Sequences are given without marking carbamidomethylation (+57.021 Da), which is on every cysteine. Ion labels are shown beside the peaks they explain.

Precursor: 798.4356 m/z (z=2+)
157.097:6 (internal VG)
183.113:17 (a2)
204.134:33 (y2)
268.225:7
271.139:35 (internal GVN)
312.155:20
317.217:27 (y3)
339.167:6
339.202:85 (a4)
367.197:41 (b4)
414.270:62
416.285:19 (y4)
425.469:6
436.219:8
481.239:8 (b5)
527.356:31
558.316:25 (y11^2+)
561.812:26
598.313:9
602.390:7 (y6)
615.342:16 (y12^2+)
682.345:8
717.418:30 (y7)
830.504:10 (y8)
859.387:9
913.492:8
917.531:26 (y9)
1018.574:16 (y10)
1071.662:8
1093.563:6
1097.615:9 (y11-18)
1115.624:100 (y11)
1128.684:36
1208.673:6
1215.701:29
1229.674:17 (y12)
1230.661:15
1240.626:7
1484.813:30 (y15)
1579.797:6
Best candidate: (-17.03)-QVGVNPTSIDSVVIGK
Match probability: 99%
Precursor error: +0.0 ppm | Matched intensity: 64% | Backbone bonds with an ion: 11 of 15 | Source protein: Aprataxin (APTX, Q7Z2E3) | Protein positions: 74-89 | Organism: Homo sapiens | Precursor neutral mass: 1594.857 Da | Residues the ladder does not order: V2-V4, S11-V12, G15-K16

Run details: The biological source of the sample is Homo sapiens. Experimental condition: strain: NB4; material: cells; medium: RPMI-1640; method: label-free nanoLC-MS/MS, Q Exactive, Top10 HCD. The protease used was trypsin. How were the ions fragmented? By HCD.